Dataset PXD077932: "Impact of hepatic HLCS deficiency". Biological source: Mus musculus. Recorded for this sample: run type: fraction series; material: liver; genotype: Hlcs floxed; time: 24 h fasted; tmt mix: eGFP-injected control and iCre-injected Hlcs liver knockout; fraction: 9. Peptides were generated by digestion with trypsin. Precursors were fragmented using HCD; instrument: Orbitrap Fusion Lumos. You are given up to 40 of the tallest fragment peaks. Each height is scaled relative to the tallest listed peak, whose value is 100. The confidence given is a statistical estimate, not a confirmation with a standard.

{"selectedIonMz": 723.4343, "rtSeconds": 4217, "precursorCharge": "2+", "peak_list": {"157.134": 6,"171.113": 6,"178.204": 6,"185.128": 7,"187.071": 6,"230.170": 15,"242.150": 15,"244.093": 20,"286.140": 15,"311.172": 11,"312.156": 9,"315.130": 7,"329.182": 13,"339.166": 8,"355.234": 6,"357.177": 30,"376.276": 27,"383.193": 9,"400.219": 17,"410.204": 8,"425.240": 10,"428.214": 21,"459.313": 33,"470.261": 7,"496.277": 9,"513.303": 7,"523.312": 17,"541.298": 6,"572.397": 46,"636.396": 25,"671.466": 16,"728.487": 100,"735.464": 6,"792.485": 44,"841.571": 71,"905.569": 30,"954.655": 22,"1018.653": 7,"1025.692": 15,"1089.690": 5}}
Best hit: ADGLAILGVLM[Oxidation]K[TMT6plex] [almost certain, 99%]
PTMs: oxidation on M11 and a TMT 6/10/11-plex tag on K12
Formula: C62[13C]4H117N14[15N]O18S
Precursor mass error: +1.0 ppm
Matched intensity: 88%
Backbone bonds with an ion: 10 of 11
Matched peaks: 728.487 y5-CH4SO+, 841.571 y6-CH4SO+, 572.397 y3-CH4SO+, 792.485 y5+, 459.313 y2-CH4SO+, 357.177 b4+, 905.569 y6+, 376.276 y1+, 636.396 y3+, 954.655 y7-CH4SO+, 428.214 b5+, 244.093 b3+, 523.312 y2+, 400.219 a5+, 671.466 y4-CH4SO+, 242.150 internal GLA, 286.140 internal DGL, 1025.692 y8-CH4SO+, 230.170 whole tag, 329.182 a4+, 410.204 b5-H2O+, 339.166 b4-H2O+, 513.303 a6+, 1018.653 y7+, 355.234 internal GLAI, 735.464 y4+, 541.298 b6+, 187.071 b2+, 1089.690 y8+